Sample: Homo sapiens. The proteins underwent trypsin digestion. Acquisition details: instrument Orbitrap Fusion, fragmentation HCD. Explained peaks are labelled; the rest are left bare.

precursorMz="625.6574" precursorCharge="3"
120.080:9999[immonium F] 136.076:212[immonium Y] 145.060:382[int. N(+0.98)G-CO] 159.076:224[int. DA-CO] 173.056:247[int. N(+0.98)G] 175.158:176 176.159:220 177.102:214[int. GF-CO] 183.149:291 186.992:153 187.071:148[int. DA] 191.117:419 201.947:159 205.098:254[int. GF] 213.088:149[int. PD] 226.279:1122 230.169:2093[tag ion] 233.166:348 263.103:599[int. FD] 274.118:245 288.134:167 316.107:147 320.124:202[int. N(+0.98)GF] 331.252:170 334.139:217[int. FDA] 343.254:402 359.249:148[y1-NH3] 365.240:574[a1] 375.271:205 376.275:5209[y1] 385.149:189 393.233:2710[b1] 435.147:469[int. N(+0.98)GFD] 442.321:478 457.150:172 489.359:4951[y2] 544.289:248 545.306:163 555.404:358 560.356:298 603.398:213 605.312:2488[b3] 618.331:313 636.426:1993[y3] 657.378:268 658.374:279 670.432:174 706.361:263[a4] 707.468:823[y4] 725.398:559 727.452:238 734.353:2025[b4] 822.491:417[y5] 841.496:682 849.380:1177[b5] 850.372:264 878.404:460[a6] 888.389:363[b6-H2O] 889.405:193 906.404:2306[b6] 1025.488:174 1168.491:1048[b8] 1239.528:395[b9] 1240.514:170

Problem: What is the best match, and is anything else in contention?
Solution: (+229.16)-YPDEN(+0.98)GFDAFLK(+229.16) (confidence 99%)